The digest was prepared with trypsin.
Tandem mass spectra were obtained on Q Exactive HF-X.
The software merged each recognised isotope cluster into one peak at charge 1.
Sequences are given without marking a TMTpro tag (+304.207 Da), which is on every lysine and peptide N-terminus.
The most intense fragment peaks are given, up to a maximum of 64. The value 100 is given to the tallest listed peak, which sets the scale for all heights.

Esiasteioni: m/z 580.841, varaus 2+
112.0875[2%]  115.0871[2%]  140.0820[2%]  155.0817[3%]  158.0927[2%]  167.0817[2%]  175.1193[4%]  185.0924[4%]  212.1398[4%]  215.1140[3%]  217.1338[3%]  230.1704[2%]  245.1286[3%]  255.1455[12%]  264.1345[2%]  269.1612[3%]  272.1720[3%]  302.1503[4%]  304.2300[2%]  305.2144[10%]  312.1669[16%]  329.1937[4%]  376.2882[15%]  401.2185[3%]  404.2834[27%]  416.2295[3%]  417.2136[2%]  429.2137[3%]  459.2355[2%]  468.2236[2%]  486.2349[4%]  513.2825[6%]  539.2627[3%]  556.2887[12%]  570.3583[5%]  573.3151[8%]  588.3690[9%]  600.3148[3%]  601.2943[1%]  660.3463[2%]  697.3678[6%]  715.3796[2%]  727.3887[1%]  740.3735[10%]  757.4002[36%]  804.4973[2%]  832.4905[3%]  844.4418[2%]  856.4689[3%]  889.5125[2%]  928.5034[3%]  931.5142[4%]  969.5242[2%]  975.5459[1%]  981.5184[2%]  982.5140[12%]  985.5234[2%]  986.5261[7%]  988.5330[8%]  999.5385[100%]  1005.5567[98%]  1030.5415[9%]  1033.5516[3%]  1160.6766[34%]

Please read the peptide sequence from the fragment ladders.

The neutral mass is 1159.667 Da for the 2+ precursor at m/z 580.841.

y series read C-terminus first; origin at water plus a proton (19.018):
y1 175.1193: +156.1015 = R
y2 272.1720: +97.0527 = P
y3 329.1937: +57.0217 = G
y5 573.3151: +244.1214 = a gap that could be F + P, or L/I + M
y6 660.3463: +87.0312 = S
y7 757.4002: +97.0539 = P
Last y -> MH+ (whole peptide): 403.27 = V with the terminal +304.21

Series: b; read from: N-terminus; start: a proton (1.007):
b1 404.2834: +403.2761 = V with the terminal +304.21
b3 588.3690: +184.0856 = a gap that could be P + S
b5 832.4905: +244.1215 = a gap that could be F + P, or L/I + M
b6 889.5125: +57.0220 = G
The last b ion falls 253.15 short of MH+ minus water, which corresponds to a gap that could be P + R

Reading, N- to C-terminus: VPS<244.1215>GPR (unresolved stretches are given as masses).

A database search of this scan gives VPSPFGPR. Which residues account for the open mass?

Gap 244.1215 -> PF (244.121)
Whole peptide: calculated 1159.667 Da, measured 1159.667.

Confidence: 0.99
Peak identities:
- imm(R-17), 112.0875
- y1-17, 158.0927
- y1, 175.1193
- y2-17, 255.1455
- y2, 272.1720
- int(PFG), 302.1503
- whole tag, 305.2144
- y3-17, 312.1669
- y3, 329.1937
- a1, 376.2882
- b1, 404.2834
- int(PSPF), 429.2137
- y4-17, 459.2355
- int(PSPFG), 486.2349
- y5-17, 556.2887
- b3-18, 570.3583
- y5, 573.3151
- b3, 588.3690
- y6, 660.3463
- y7-17, 740.3735
- y7, 757.4002
- a5, 804.4973
- b5, 832.4905
- b6, 889.5125
- precursor, 1160.6766